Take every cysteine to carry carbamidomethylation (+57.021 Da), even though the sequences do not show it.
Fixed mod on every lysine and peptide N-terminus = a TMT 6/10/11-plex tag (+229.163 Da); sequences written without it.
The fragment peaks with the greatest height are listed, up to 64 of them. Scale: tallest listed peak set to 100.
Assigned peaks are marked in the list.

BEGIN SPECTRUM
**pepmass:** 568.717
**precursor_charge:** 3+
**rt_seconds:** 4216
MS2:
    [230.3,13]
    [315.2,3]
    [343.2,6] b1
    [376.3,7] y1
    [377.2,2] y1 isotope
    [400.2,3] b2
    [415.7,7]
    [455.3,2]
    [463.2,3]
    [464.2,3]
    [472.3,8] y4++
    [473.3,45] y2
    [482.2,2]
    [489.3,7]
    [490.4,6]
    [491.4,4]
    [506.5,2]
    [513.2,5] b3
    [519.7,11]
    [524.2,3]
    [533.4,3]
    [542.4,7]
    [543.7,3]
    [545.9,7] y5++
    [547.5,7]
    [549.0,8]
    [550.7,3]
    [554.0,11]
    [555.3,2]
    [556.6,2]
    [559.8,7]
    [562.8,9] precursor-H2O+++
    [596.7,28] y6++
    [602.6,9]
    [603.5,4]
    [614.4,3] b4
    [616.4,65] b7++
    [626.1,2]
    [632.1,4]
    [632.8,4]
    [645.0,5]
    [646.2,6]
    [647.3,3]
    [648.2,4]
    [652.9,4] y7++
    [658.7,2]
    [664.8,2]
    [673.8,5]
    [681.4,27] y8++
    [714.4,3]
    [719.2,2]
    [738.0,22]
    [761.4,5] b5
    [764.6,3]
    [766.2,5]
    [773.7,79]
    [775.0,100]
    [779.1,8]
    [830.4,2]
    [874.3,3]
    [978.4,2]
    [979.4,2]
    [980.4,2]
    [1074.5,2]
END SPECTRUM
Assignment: LGLTFLKPK
Reliability: secure
Also possible: none
Formula: C74[13C]12H145N14[15N]3O17
Explained intensity: 36%
Bond coverage: 7 of 8
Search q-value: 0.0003
Protein: Tubulin-specific chaperone D (Tbcd, Q8BYA0)
Protein positions: 304-312
Protein's organism: Mus musculus
Order not shown by the fragments: L6-K7

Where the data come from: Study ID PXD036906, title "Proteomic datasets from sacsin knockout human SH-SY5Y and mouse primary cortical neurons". Source organism: Mus musculus. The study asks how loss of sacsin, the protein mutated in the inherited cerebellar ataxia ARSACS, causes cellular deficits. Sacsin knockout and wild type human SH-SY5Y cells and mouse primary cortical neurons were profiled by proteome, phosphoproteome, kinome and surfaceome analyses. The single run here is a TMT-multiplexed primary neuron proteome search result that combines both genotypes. Cleaved with trypsin. Peptides were fragmented with CID. The fragment scans are low resolution (about ±0.5 m/z).